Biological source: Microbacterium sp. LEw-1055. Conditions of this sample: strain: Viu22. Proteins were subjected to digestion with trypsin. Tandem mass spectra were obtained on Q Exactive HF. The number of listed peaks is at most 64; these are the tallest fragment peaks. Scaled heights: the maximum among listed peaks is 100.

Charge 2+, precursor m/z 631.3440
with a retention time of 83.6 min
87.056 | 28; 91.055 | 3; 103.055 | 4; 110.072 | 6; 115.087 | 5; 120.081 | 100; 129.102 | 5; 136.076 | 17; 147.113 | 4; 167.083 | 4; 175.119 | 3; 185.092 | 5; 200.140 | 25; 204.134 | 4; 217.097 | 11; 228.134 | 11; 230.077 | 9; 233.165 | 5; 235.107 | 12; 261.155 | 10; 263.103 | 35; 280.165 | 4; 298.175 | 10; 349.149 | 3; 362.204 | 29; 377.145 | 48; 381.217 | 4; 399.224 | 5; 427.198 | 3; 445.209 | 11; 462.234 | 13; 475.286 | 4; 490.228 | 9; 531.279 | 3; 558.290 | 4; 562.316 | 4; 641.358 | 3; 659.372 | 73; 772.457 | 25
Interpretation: FDNIIPSITGGK
Estimated confidence: 99%
PTMs: none
Theoretical neutral mass: 1260.6714 Da
Precursor error: +1.6 ppm
Explained intensity: 86%
Backbone bonds with an ion: 10 of 11
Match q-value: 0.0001
Neutral mass: 1260.673 Da
Residues the ladder does not order: F1-D2
Fragment matches: 147.113 y1 | 204.134 y2 | 261.155 y3 | 362.204 y4 | 475.286 y5 | 562.316 y6 | 659.372 y7 | 772.457 y8 | 263.103 b2 | 377.145 b3 | 490.228 b4 | 129.102 y1-H2O | 641.358 y7-H2O | 235.107 a2 | 349.149 a3 | 462.234 a4 | 167.083 int. PS-H2O | 185.092 int. PS | 200.140 int. NI-CO | 228.134 int. NI | 230.077 int. DN | 280.165 int. IPS-H2O | 298.175 int. IPS | 399.224 int. PSIT | 87.056 imm(N) | 120.081 imm(F)